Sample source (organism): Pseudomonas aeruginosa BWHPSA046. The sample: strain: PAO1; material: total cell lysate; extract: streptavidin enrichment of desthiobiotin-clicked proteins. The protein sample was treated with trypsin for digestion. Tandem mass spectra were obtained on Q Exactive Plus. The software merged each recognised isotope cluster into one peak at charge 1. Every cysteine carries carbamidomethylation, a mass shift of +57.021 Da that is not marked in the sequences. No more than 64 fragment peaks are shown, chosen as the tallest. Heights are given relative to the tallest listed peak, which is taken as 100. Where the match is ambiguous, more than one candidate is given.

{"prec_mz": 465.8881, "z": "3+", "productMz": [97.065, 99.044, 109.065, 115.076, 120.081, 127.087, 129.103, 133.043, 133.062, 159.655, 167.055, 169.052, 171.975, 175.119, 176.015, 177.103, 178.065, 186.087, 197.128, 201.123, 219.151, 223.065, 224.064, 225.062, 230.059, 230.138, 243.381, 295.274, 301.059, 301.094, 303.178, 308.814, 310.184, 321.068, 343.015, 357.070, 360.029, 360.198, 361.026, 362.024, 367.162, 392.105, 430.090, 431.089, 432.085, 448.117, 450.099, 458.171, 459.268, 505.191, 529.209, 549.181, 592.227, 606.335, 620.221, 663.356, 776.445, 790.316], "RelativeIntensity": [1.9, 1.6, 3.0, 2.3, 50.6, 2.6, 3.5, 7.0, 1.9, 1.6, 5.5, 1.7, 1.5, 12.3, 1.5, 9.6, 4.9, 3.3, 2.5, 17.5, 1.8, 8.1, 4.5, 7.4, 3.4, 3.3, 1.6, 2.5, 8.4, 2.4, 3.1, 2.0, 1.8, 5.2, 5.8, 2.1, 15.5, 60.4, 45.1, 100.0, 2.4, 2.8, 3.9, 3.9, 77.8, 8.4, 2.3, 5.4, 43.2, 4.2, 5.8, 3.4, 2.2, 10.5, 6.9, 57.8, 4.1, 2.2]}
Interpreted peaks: 120.081 = immonium F, 133.043 = immonium C(cam), 175.119 = y1, 186.087 = GQ internal, 201.123 = a2, 230.138 = y4++, 303.178 = y2, 321.068 = CC internal, 360.198 = y3, 392.105 = CCA internal, 459.268 = y4, 505.191 = LCCA internal, 549.181 = b4, 606.335 = y5, 620.221 = b5, 663.356 = y6, 776.445 = y7, 790.316 = b7
Candidate: DLCCALGFVGQR (prob. 0.99)
PTMs: only the fixed ones
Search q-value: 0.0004
Species: Pseudomonas aeruginosa
Neutral mass: 1394.642 Da